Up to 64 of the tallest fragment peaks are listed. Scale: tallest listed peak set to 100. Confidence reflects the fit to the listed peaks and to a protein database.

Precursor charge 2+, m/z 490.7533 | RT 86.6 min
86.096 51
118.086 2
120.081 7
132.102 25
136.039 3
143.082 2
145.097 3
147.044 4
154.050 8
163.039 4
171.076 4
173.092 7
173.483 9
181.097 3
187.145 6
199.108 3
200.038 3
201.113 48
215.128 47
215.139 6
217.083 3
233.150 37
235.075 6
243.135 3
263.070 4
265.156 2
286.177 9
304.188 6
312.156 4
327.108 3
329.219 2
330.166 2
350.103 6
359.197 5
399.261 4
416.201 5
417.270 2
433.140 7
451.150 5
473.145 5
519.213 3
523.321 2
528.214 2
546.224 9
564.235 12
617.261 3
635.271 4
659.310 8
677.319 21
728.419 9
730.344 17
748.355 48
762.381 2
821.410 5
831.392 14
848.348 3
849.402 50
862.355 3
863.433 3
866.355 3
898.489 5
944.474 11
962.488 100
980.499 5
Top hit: SM(ox)DTLLATL 99%
Modifications: oxidation on M2; Molecular formula: C41H73N9O16S; Monoisotopic mass: 979.4896 Da; Error: +2.5 ppm; Matched intensity: 55%; Cleavages seen: 7 of 8; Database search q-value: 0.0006; Taxon: Homo sapiens
Matched peaks:
86.096	Imm-L/I
132.102	y_1
145.097	int AT-CO
171.076	b_2-CH4SO
173.092	int AT
215.139	y_2-H2O
217.083	int DT
233.150	y_2
235.075	b_2
263.070	int M(ox)D
286.177	y_3-H2O
304.188	y_3
312.156	int DTL-H2O
330.166	int DTL
350.103	b_3
399.261	y_4-H2O
417.270	y_4
433.140	b_4-H2O
451.150	b_4
546.224	b_5-H2O
564.235	b_5
659.310	b_6-H2O
677.319	b_6
728.419	y_7-H2O
730.344	b_7-H2O
748.355	b_7
821.410	a_8
831.392	b_8-H2O
849.402	b_8
980.499	parent

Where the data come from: The sample was obtained from Homo sapiens. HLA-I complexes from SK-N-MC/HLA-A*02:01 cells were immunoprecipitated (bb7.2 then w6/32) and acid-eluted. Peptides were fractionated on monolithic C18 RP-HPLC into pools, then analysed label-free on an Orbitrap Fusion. Enzyme: none (no digestion step). Run on Orbitrap Fusion.